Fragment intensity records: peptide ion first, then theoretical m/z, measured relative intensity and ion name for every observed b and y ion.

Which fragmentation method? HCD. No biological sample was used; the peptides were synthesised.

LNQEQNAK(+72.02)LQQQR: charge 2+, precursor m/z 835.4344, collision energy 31
175.1190 | 100 (y1+) / 228.1343 | 19 (b2+) /
303.1775 | 15 (y2+) / 356.1928 | 19 (b3+) /
431.2361 | 28 (y3+) / 485.2354 | 8 (b4+) /
529.2911 | 2 (y8++) / 559.2947 | 43 (y4+) /
613.2940 | 4 (b5+) / 672.3787 | 64 (y5+) /
727.3369 | 2 (b6+) / 798.3741 | 6 (b7+) /
872.4948 | 22 (y6+) / 943.5320 | 23 (y7+) /
998.4902 | 1 (b8+) / 1057.5748 | 29 (y8+) /
1185.6334 | 26 (y9+) / 1314.6760 | 17 (y10+) /
1442.7346 | 2 (y11+)

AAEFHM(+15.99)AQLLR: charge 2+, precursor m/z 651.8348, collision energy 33
143.0815 | 1 (b2+) / 175.1190 | 7 (y1+) /
272.1241 | 24 (b3+) / 419.1925 | 2 (b4+) /
442.7422 | 63 (y7++) / 516.2764 | 9 (y8++) /
556.2514 | 5 (b5+) / 747.4182 | 100 (y6+) /
884.4771 | 47 (y7+) / 1031.5455 | 10 (y8+)

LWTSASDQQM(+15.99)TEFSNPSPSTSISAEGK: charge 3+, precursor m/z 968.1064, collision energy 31
147.1128 | 10 (y1+) / 167.0921 | 1 (y3++) /
204.1343 | 9 (y2+) / 300.1707 | 43 (b2+) /
333.1768 | 5 (y3+) / 346.1847 | 1 (y7++) /
404.2140 | 6 (y4+) / 440.2245 | 6 (y9++) /
488.7509 | 18 (y10++) / 491.2460 | 20 (y5+) /
532.2669 | 12 (y11++) / 559.2875 | 5 (b5+) /
580.7933 | 10 (y12++) / 604.3301 | 4 (y6+) /
646.3195 | 3 (b6+) / 691.3621 | 20 (y7+) /
754.8650 | 4 (y15++) / 761.3464 | 2 (b7+) /
792.4098 | 4 (y8+) / 819.3863 | 1 (y16++) /
879.4418 | 12 (y9+) / 889.4050 | 6 (b8+) /
976.4946 | 100 (y10+) / 1007.4572 | 6 (y19++) /
1017.4636 | 11 (b9+) / 1063.5266 | 21 (y11+) /
1071.4865 | 2 (y20++) / 1160.5793 | 60 (y12+) /
1251.5504 | 1 (y24++) / 1274.6223 | 6 (y13+) /
1361.6543 | 8 (y14+) / 1394.5892 | 8 (b12+) /
1628.6897 | 4 (b14+)

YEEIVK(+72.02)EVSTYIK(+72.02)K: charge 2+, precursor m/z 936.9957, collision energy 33
147.1128 | 7 (y1+) / 293.1132 | 90 (b2+) /
347.2289 | 63 (y2+) / 422.1558 | 100 (b3+) /
460.3130 | 24 (y3+) / 535.2399 | 23 (b4+) /
620.3452 | 2 (y9++) / 623.3763 | 17 (y4+) /
634.3083 | 5 (b5+) / 669.8794 | 1 (y10++) /
724.4240 | 15 (y5+) / 726.4214 | 1 (y11++) /
811.4560 | 35 (y6+) / 834.4244 | 4 (b6+) /
910.5244 | 28 (y7+) / 963.4670 | 3 (b7+) /
1039.5670 | 39 (y8+) / 1062.5354 | 2 (b8+) /
1239.6831 | 48 (y9+) / 1338.7515 | 28 (y10+) /
1451.8356 | 6 (y11+) / 1580.8782 | 3 (y12+) /
1709.9208 | 1 (y13+)

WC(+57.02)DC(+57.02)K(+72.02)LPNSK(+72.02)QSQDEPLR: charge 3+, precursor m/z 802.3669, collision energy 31
175.1190 | 28 (y1+) / 193.1315 | 1 (y3++) /
288.2030 | 4 (y2+) / 315.1663 | 1 (y5++) /
385.2558 | 71 (y3+) / 422.7116 | 1 (y7++) /
468.1911 | 1 (b6++) / 486.7409 | 1 (y8++) /
514.2984 | 50 (y4+) / 573.7390 | 1 (b8++) /
586.7990 | 4 (y9++) / 617.2550 | 1 (b9++) /
629.3253 | 30 (y5+) / 735.8628 | 93 (y12++) /
757.3839 | 22 (y6+) / 781.3423 | 1 (b11++) /
792.4048 | 11 (y13++) / 844.4159 | 100 (y7+) /
892.4629 | 1 (y14++) / 946.4011 | 2 (b14++) /
972.4745 | 70 (y8+) / 1029.9917 | 1 (y16++) /
1059.4487 | 1 (b16++) / 1146.4707 | 1 (b8+) /
1172.5906 | 19 (y9+) / 1233.5027 | 2 (b9+) /
1259.6227 | 21 (y10+) / 1373.6655 | 5 (y11+) /
1470.7183 | 14 (y12+) / 1583.8024 | 1 (y13+)

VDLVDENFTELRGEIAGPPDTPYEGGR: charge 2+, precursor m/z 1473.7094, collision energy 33
175.1190 | 15 (y1+) / 289.1619 | 22 (y3+) /
678.3206 | 16 (y6+) / 779.3682 | 100 (y7+) /
1088.5007 | 12 (y10+) / 1203.0720 | 28 (y22++) /
1329.6321 | 13 (b24++) / 1329.6433 | 13 (y13+) /
1366.6617 | 22 (y25++)

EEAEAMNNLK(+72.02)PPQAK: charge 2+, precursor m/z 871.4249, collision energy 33
147.1128 | 10 (y1+) / 218.1499 | 7 (y2+) /
259.0925 | 7 (b2+) / 330.1296 | 5 (b3+) /
346.2085 | 2 (y3+) / 443.2613 | 10 (y4+) /
459.1722 | 2 (b4+) / 530.2093 | 3 (b5+) /
540.3140 | 100 (y5+) / 661.2498 | 2 (b6+) /
698.8243 | 2 (b12++) / 740.4301 | 11 (y6+) /
853.5142 | 2 (y7+) / 967.5571 | 3 (y8+) /
1081.6000 | 6 (y9+) / 1212.6405 | 6 (y10+) /
1283.6776 | 4 (y11+)

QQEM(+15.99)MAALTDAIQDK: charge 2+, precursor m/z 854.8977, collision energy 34
147.1128 | 100 (y1+) / 257.1244 | 20 (b2+) /
262.1397 | 47 (y2+) / 390.1983 | 57 (y3+) /
503.2824 | 35 (y4+) / 574.3195 | 35 (y5+) /
689.3464 | 24 (y6+) / 790.3941 | 47 (y7+) /
903.4782 | 40 (y8+) / 974.5153 | 44 (y9+) /
1045.5524 | 45 (y10+) / 1323.6283 | 14 (y12+)

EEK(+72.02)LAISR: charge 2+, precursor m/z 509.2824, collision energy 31
175.1190 | 30 (y1+) / 259.0925 | 5 (b2+) /
262.1510 | 38 (y2+) / 375.2350 | 32 (y3+) /
380.2398 | 4 (y6++) / 446.2722 | 100 (y4+) /
459.2086 | 11 (b3+) / 559.3562 | 66 (y5+) /
643.3297 | 2 (b5+) / 756.4138 | 2 (b6+) /
759.4723 | 21 (y6+) / 888.5149 | 2 (y7+)

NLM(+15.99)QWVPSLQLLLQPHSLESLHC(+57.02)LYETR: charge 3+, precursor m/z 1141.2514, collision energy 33
175.1190 | 25 (y1+) / 228.1343 | 6 (b2+) /
276.1666 | 3 (y2+) / 568.2725 | 4 (y4+) /
681.3566 | 4 (y5+) / 1058.0746 | 10 (b18++) /
1269.1627 | 100 (y21++)

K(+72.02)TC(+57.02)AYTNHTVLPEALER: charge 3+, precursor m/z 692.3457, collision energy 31
175.1190 | 49 (y1+) / 209.1264 | 3 (y3++) /
302.1711 | 47 (b2+) / 304.1616 | 7 (y2+) /
357.6927 | 7 (y6++) / 417.2456 | 6 (y3+) /
488.2827 | 23 (y4+) / 533.2388 | 1 (b4+) /
582.8222 | 10 (y10++) / 617.3253 | 1 (y5+) /
690.3675 | 12 (y12++) / 714.3781 | 100 (y6+) /
771.8992 | 8 (y13++) / 807.4177 | 19 (y14++) /
827.4622 | 42 (y7+) / 926.5306 | 30 (y8+) /
1027.5782 | 34 (y9+) / 1164.6372 | 6 (y10+) /
1278.6801 | 2 (y11+) / 1361.6519 | 2 (b11+) /
1542.7911 | 1 (y13+)

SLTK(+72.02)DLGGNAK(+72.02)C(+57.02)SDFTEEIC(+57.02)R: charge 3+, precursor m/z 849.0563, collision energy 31
175.1190 | 100 (y1+) / 201.1234 | 50 (b2+) /
302.1711 | 24 (b3+) / 394.2134 | 5 (b7++) /
502.2871 | 18 (b4+) / 615.3223 | 2 (b11++) /
617.3141 | 41 (b5+) / 706.3188 | 3 (y5+) /
730.3981 | 26 (b6+) / 758.8240 | 3 (y11++) /
787.4196 | 15 (b7+) / 794.3425 | 4 (y12++) /
844.4411 | 19 (b8+) / 958.4840 | 22 (b9+) /
984.9464 | 15 (b17++) / 1029.5211 | 42 (b10+) /
1122.4990 | 2 (y18++) / 1587.6777 | 2 (y12+)